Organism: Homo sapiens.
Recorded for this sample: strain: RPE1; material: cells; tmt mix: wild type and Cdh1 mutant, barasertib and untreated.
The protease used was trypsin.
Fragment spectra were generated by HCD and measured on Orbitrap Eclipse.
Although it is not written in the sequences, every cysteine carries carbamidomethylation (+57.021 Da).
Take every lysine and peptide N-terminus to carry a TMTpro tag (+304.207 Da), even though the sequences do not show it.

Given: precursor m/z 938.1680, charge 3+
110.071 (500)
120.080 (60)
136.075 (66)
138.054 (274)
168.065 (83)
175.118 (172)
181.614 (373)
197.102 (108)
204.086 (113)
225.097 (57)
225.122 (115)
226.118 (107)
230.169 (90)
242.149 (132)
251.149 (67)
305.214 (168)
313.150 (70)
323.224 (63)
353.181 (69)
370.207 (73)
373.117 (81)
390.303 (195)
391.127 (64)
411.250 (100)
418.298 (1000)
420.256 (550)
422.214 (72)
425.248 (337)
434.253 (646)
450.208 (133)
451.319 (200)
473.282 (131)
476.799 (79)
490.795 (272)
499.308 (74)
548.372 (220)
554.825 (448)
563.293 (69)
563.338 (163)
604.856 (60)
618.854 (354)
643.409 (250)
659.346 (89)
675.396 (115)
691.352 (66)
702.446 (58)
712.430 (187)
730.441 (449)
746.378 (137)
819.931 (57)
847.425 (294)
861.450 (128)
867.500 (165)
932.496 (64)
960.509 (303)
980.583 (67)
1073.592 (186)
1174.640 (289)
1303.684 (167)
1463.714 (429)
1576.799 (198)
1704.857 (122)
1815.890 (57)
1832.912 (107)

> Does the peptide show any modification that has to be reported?
No, none.

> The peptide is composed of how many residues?
Peptide length = 22 residues.

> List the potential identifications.
IPQSHIQQICETILTSGENLAR - 99%

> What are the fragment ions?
[(110.071, "imm H"), (175.118, "y1"), (197.102, "int. SH-CO"), (225.097, "int. SH"), (226.118, "int. PQ"), (242.149, "int. IQ"), (251.149, "int. HI"), (305.214, "whole tag"), (313.150, "int. PQS"), (370.207, "int. IQQ"), (373.117, "int. CET-H2O"), (390.303, "a1"), (391.127, "int. CET"), (418.298, "b1"), (425.248, "b5-H2O++"), (434.253, "b5++"), (450.208, "int. PQSH"), (473.282, "y4"), (490.795, "b6++"), (554.825, "b7++"), (563.293, "int. PQSHI"), (618.854, "b8++"), (643.409, "b3"), (659.346, "y6"), (675.396, "b9++"), (691.352, "int. PQSHIQ"), (702.446, "a4"), (712.430, "b4-H2O"), (730.441, "b4"), (746.378, "y7"), (819.931, "b11++"), (847.425, "y8"), (861.450, "b12-H2O++"), (867.500, "b5"), (932.496, "prec-NH3+++"), (960.509, "y9"), (980.583, "b6"), (1073.592, "y10"), (1174.640, "y11"), (1303.684, "y12"), (1463.714, "y13"), (1576.799, "y14"), (1704.857, "y15"), (1815.890, "y16-NH3"), (1832.912, "y16")]

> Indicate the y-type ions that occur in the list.
y1, y4, y6, y7, y8, y9, y10, y11, y12, y13, y14, y15 and y16.

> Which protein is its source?
Glutathione S-transferase LANCL1 (LANCL1, O43813), residues 174 to 195.